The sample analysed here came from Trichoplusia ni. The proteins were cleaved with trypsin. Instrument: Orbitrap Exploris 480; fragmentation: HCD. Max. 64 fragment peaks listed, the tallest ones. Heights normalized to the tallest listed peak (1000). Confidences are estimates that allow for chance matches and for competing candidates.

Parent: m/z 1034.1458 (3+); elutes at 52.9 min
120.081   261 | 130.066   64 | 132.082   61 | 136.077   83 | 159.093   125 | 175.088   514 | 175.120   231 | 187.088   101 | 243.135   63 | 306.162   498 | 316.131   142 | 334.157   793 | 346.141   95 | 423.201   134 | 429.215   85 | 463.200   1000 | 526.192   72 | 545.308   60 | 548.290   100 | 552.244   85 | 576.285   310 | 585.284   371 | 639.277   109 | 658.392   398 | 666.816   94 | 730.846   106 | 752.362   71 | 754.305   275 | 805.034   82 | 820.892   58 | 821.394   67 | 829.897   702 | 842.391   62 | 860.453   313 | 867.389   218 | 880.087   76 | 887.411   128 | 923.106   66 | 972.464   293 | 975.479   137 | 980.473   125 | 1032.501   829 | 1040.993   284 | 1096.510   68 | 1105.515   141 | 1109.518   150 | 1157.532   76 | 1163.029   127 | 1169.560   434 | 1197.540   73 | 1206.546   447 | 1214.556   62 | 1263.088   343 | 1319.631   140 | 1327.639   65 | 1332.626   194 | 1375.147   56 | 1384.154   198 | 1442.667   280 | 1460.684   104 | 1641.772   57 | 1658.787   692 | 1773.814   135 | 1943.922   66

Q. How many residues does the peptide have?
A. The peptide has 27 residues.

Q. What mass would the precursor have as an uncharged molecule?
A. 3099.416 Da, calculated as (m/z − 1.00728) × 3.

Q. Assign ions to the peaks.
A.
mz,ion
463.200,b3
1032.501,y9
334.157,b2
829.897,y15 2+
1658.787,y15
306.162,a2
1206.546,y22 2+
1169.560,y10
658.392,y5
585.284,y10 2+
1263.088,y23 2+
860.453,y7
576.285,b4
972.464,y18 2+
1040.993,y19 2+
1442.667,b12
120.081,imm(F)
175.120,y1
1384.154,y25 2+
1332.626,y11
316.131,int WE
1105.515,y20 2+
1319.631,y24 2+
975.479,y8
1773.814,y16
423.201,int HGID
887.411,y16 2+
1163.029,y21 2+
159.093,imm(W)
730.846,y13 2+
1460.684,y13
548.290,a4
666.816,y11 2+
429.215,int WEI
136.077,imm(Y)
1157.532,b9
880.087,y24 3+
1197.540,y22-H2O 2+
1096.510,y20-H2O 2+
821.394,b14 2+ isotope
923.106,y25 3+
1943.922,y18
1327.639,b11
243.135,int EI
1214.556,b10
545.308,y4
820.892,b14 2+
1641.772,y15-NH3
1375.147,y25-H2O 2+

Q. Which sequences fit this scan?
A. FWEIISDEHGIDPTGAYHGDSDLQLER
Confidence: confident, 99%
Other candidates: nothing close